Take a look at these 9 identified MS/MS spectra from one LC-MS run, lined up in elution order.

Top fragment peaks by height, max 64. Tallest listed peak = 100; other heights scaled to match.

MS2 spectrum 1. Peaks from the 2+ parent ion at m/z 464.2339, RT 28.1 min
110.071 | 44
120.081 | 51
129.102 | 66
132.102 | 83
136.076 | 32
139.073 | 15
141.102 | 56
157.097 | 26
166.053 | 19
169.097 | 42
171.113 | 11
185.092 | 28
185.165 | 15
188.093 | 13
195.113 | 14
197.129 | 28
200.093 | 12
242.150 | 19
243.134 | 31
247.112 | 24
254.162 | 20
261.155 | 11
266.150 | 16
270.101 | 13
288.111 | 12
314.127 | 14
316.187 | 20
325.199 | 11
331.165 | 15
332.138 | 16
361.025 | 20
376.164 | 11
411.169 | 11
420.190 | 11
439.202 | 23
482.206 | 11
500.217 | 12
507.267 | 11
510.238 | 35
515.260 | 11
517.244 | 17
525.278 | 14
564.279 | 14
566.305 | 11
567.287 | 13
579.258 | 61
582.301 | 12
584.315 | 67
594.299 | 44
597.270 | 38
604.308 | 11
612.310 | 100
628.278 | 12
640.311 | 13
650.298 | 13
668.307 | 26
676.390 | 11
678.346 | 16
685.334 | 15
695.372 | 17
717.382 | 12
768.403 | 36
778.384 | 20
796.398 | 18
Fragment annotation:
ion	m/z
y1+	132.102
b2+	169.097
b3+	266.150
b5+	510.238
b6+	597.270
b7+	668.307
y2-H2O+	242.150
y2-NH3+	243.134
y7-CH4SO+	695.372
b6-H2O+	579.258
b7-CH4SO+	604.308
b7-H2O+	650.298
a2+	141.102
a7+	640.311
internal-PPPM(+15.99)	439.202
internal-PPM(+15.99)SA	500.217
internal-PPM(+15.99)SAQ	628.278
Potential peptides:
1. APPPM(+15.99)SAQL | almost certain, 99%
Theoretical neutral mass: 926.4532 Da
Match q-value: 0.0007
Protein match: Splicing factor 3B subunit 2 (SF3B2, Q13435)

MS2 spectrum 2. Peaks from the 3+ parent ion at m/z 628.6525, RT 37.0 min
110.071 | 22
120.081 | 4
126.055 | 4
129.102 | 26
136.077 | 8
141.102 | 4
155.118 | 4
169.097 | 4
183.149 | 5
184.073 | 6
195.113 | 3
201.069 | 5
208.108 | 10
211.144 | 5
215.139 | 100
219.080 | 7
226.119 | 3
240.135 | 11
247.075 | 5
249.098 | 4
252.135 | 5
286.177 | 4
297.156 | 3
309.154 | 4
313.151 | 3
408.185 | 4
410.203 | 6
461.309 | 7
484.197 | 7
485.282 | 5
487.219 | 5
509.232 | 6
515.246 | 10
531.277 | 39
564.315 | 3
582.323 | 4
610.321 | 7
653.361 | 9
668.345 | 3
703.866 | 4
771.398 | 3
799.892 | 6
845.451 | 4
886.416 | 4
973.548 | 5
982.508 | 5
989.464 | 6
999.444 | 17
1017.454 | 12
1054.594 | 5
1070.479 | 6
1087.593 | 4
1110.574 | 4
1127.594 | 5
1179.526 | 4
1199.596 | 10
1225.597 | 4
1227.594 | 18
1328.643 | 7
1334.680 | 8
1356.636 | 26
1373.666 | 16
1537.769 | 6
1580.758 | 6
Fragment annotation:
ion	m/z
y2+	215.139
y3+	286.177
b2+	247.075
b6++	408.185
b8+	1017.454
b8++	509.232
b10+	1227.594
b11+	1356.636
b13++	799.892
b8-H2O+	999.444
b13-H2O+	1580.758
a2+	219.080
a8+	989.464
a10+	1199.596
a11+	1328.643
internal-AP-CO	141.102
internal-AP	169.097
internal-PL-CO	183.149
internal-PL	211.144
internal-PLEKN	582.323
internal-PLEKNA	653.361
imm H	110.071
imm F	120.081
Potential peptides:
1. MDQHFRTTPLEKNAPV | highly likely, 90%
Theoretical neutral mass: 1882.9360 Da
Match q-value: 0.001
Protein match: Glucose-6-phosphate isomerase (GPI, P06744)

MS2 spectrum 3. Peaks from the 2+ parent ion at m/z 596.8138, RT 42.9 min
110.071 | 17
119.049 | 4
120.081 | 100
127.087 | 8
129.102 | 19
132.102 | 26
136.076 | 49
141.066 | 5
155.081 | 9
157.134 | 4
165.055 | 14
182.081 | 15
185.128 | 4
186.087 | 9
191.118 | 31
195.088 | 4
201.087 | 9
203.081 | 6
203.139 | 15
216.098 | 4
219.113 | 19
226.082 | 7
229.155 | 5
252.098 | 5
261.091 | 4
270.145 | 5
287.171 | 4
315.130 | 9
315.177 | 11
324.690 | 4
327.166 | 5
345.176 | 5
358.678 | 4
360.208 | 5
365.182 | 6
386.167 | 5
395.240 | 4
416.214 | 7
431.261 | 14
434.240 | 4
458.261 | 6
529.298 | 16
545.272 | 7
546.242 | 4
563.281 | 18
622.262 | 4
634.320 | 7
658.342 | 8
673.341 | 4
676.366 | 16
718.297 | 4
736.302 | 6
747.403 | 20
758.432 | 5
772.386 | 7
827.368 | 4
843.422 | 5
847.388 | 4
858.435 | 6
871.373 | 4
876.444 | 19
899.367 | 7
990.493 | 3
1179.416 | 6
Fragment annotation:
ion	m/z
y1+	132.102
y2+	203.139
b2+	219.113
b4+	434.240
b5+	563.281
b6+	676.366
b7+	747.403
b8+	876.444
b9+	990.493
y2-H2O+	185.128
b5-H2O+	545.272
b8-H2O+	858.435
a2+	191.118
internal-NA	186.087
internal-AE	201.087
internal-ASK	287.171
internal-AEN	315.130
internal-SKE-H2O	327.166
internal-SKE	345.176
internal-AENA	386.167
internal-ASKE	416.214
internal-SKEI	458.261
imm F	120.081
Potential peptides:
1. FASKEIAENAL | almost certain, 99%
Theoretical neutral mass: 1191.6136 Da
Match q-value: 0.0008
Protein match: Heterogeneous nuclear ribonucleoprotein H3 (HNRNPH3, P31942)

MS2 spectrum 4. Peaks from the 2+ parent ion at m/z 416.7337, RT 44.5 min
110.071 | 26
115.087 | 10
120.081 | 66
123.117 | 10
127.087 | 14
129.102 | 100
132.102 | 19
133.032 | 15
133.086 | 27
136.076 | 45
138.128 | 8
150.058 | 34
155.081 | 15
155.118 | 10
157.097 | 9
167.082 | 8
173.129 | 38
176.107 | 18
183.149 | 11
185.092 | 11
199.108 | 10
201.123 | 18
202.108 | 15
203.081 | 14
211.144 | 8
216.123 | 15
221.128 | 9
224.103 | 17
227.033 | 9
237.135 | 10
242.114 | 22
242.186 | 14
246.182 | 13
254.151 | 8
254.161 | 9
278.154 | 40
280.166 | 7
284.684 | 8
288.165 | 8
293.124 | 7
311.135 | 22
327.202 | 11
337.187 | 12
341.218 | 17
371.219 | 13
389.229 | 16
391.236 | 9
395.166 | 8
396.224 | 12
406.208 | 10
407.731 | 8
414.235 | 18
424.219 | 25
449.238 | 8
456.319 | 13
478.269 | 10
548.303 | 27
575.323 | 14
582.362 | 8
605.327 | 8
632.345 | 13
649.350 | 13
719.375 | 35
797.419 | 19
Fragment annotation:
ion	m/z
y1+	150.058
y2+	278.154
y3+	391.236
y4+	478.269
y5+	575.323
y5++	288.165
y6+	632.345
y7+	719.375
b2+	201.123
b4-H2O+	337.187
b5-H2O+	424.219
a2+	173.129
precursor-H2O++	407.731
internal-SGP-H2O	224.103
internal-SGP	242.114
Potential peptides:
1. LSGPSLKM | almost certain, 99%
Theoretical neutral mass: 831.4524 Da
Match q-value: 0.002
Protein match: Neuroblast differentiation-associated protein AHNAK (AHNAK, Q09666)

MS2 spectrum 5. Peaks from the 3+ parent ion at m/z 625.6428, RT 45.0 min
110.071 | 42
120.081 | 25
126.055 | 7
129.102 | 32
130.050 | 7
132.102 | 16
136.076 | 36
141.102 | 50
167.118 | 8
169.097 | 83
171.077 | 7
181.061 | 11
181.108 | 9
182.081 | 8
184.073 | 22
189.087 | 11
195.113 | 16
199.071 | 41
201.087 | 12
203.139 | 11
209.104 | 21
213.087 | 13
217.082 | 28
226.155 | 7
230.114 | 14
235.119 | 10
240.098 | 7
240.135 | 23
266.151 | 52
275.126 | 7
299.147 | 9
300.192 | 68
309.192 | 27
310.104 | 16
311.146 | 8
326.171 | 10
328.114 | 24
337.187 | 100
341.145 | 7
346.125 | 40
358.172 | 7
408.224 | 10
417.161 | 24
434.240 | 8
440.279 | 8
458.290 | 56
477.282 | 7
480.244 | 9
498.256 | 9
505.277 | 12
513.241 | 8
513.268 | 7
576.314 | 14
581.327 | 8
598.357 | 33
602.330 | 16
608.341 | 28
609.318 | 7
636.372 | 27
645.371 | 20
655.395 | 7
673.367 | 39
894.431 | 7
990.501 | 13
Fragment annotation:
ion	m/z
y1+	132.102
y2+	203.139
y3+	300.192
y7+	636.372
b1+	130.050
b2+	217.082
b3+	346.125
b4+	417.161
b2-H2O+	199.071
b3-H2O+	328.114
a2+	189.087
internal-PAA	240.135
internal-PPA	266.151
internal-PPAA	337.187
internal-TQQ	358.172
internal-PAAPA	408.224
internal-PPAAP	434.240
internal-PAAPPA	505.277
Potential peptides:
1. (+42.01)-SSEAETQQPPAAPPAAPAL | highly likely, 90%
Theoretical neutral mass: 1873.9058 Da
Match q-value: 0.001
Protein match: Y-box-binding protein 1 (YBX1, P67809)

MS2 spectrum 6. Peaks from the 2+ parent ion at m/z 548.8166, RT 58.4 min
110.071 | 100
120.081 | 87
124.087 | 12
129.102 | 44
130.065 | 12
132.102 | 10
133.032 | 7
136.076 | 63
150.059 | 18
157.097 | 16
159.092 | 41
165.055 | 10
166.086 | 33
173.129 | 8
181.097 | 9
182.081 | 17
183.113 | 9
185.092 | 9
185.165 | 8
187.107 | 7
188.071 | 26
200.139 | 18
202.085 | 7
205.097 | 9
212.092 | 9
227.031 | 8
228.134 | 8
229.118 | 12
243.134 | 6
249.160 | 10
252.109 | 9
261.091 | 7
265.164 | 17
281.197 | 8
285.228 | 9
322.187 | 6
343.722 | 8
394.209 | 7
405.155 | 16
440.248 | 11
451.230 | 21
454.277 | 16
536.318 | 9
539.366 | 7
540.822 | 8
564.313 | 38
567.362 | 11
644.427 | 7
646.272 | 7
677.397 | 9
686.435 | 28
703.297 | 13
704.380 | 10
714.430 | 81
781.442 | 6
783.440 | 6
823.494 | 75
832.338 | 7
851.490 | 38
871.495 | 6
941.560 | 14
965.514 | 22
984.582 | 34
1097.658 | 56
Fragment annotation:
ion	m/z
y1+	132.102
b2+	185.092
b4+	454.277
b5+	567.362
b6+	714.430
b7+	851.490
y2-H2O+	228.134
y2-NH3+	229.118
a2+	157.097
a5+	539.366
a6+	686.435
a7+	823.494
imm H	110.071
imm F	120.081
Potential peptides:
1. SPLRIFHNL | almost certain, 99%
Theoretical neutral mass: 1095.6189 Da
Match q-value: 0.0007
Protein match: Multiple C2 and transmembrane domain-containing protein 1 (MCTP1, Q6DN14)

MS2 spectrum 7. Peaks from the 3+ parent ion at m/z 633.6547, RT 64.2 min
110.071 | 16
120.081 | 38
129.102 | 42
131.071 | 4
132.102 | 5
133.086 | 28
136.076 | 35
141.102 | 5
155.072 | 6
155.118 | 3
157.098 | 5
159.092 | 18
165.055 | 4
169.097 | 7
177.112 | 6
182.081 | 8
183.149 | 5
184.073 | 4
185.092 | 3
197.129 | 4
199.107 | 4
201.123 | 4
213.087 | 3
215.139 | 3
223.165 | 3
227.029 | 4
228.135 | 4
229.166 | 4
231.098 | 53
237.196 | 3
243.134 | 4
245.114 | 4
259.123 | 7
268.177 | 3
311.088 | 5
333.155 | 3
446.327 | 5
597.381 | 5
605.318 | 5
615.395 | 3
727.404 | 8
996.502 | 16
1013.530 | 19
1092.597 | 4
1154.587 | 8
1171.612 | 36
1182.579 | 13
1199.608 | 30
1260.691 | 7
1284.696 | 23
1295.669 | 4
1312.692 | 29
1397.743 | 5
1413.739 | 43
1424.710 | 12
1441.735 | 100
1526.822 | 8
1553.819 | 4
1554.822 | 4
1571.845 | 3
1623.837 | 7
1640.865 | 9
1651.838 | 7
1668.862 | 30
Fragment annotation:
ion	m/z
y2+	231.098
b5+	727.404
b8+	1013.530
b9+	1199.608
b10+	1312.692
b11+	1441.735
b12+	1554.822
b13+	1668.862
y2-H2O+	213.087
b8-NH3+	996.502
b9-NH3+	1182.579
b10-NH3+	1295.669
b11-NH3+	1424.710
b13-NH3+	1651.838
a9+	1171.612
a10+	1284.696
a11+	1413.739
a12+	1526.822
a13+	1640.865
internal-LE-CO	215.139
internal-IN	228.135
internal-LE	243.134
imm W	159.092
Potential peptides:
1. RIWRDTANWLEINPD | almost certain, 99%
Theoretical neutral mass: 1897.9435 Da
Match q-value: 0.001
Protein match: Cadherin-1 (CDH1, P12830)

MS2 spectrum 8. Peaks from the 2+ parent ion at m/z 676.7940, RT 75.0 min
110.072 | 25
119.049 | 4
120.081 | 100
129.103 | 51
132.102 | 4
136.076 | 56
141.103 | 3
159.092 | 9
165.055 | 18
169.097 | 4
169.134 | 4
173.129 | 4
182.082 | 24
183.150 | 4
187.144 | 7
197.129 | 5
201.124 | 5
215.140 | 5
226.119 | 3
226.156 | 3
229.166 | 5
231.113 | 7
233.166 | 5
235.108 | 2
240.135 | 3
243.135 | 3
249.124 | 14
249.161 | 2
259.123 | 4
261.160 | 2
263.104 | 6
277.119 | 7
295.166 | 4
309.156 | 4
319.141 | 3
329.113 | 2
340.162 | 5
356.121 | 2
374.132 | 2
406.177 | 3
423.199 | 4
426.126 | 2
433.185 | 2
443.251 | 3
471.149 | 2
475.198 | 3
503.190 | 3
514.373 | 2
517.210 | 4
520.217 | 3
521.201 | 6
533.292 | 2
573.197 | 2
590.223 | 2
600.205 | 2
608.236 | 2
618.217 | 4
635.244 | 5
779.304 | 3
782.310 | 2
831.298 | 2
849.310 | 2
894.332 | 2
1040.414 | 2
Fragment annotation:
ion	m/z
y1+	182.082
y2+	295.166
b2+	277.119
b3-H2O+	406.177
b4-H2O+	521.201
b5-H2O+	608.236
b7-H2O+	779.304
b8-NH3+	894.332
b9-H2O+	1040.414
a2+	249.124
internal-FL-CO	233.166
internal-FD-CO	235.108
internal-FL	261.160
internal-FD	263.104
internal-GNF	319.141
internal-DSNG	374.132
internal-NGNF	433.185
imm F	120.081
imm Y	136.076
Potential peptides:
1. EFFDSNGNFLY | highly likely, 90%
Theoretical neutral mass: 1351.5721 Da
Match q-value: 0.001
Protein match: Neugrin (NGRN, Q9NPE2)

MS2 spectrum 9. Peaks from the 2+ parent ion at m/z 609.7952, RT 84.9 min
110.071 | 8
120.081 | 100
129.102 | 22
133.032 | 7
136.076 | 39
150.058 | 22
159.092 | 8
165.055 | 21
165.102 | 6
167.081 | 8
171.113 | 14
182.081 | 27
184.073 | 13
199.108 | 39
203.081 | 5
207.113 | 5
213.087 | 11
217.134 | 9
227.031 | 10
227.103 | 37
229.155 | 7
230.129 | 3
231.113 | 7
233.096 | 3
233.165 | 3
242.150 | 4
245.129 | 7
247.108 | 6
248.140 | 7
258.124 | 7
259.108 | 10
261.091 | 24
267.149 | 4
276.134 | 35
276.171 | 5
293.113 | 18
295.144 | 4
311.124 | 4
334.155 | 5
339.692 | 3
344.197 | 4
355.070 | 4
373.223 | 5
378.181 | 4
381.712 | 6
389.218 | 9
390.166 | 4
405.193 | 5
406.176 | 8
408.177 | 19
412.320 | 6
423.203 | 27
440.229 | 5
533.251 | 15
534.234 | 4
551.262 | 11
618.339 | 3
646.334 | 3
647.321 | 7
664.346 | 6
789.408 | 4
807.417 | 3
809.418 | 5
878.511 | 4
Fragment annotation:
ion	m/z
y1+	182.081
y2+	311.124
y3+	408.177
b2+	276.134
b3+	423.203
b4+	551.262
b5+	664.346
y2-H2O+	293.113
y3-H2O+	390.166
b2-H2O+	258.124
b2-NH3+	259.108
b3-H2O+	405.193
b3-NH3+	406.176
b4-H2O+	533.251
b4-NH3+	534.234
b5-H2O+	646.334
b5-NH3+	647.321
a2+	248.140
internal-PE-CO	199.108
internal-FP-CO	217.134
internal-PE	227.103
internal-QI	242.150
internal-FP	245.129
internal-FF-CO	267.149
internal-FF	295.144
internal-FQI	389.218
imm F	120.081
imm Y	136.076
Potential peptides:
1. QFFQIFPEY | almost certain, 99%
Theoretical neutral mass: 1217.5757 Da
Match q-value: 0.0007
Protein match: Probable serine carboxypeptidase CPVL (CPVL, Q9H3G5)

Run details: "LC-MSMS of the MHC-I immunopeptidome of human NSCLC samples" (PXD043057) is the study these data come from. Species of origin: Homo sapiens. Sample conditions: material: lung tumor tissue; clinical group: non-small cell lung carcinoma; extract: MHC class I immunoprecipitation (W6/32), eluted peptides. Keep in mind that nobody digested this sample with a protease before measuring it. The spectra were recorded on orbitrap.